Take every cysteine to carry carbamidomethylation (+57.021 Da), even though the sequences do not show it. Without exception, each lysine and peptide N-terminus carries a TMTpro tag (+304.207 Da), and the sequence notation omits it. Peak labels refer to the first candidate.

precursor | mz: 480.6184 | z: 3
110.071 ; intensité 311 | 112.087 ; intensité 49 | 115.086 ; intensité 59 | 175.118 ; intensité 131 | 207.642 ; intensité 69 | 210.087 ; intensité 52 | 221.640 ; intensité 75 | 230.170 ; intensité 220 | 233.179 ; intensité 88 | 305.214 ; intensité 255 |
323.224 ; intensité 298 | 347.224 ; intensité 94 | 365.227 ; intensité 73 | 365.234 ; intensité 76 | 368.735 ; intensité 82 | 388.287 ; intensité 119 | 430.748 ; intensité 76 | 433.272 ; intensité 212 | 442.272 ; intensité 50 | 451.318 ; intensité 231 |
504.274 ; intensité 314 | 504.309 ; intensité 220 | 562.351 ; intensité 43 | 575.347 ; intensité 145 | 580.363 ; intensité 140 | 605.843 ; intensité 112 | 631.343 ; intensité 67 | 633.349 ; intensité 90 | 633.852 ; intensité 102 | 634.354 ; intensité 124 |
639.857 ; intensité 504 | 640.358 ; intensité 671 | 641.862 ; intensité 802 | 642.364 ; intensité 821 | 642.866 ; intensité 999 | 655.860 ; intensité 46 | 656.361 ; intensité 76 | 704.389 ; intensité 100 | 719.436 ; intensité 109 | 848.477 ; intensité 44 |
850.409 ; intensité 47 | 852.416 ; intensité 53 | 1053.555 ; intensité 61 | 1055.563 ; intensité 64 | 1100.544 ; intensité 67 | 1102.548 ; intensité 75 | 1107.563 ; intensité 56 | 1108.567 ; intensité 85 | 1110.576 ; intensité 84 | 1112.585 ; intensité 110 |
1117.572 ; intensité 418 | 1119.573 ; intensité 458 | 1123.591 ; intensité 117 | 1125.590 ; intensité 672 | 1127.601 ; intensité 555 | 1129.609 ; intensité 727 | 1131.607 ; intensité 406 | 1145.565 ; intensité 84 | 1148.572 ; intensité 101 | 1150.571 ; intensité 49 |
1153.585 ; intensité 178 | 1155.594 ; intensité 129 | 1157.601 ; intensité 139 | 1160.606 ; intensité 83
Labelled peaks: 112.087 is R-17 immonium; 305.214 is cleaved tag; 368.735 is y3^2+; 430.748 is b5^2+; 433.272 is b1; 451.318 is y1; 504.309 is b2; 562.351 is y2-18; 575.347 is b3; 580.363 is y2; 704.389 is b4; 719.436 is y3-17; 848.477 is y4-17
First choice: QAAEREK
How sure: 90%
PTMs: only the fixed ones | Elemental formula: C49[13C]14H108N14[15N]4O19 | Theoretical neutral mass: 1438.8389 Da | Share of listed intensity explained: 13% | Bond coverage: 6 of 6 | Residues whose order the peaks leave open: none

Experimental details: The sample was prepared from Homo sapiens. Cleavage enzyme: trypsin. MS2 spectra: HCD, acquired on Orbitrap Exploris 480.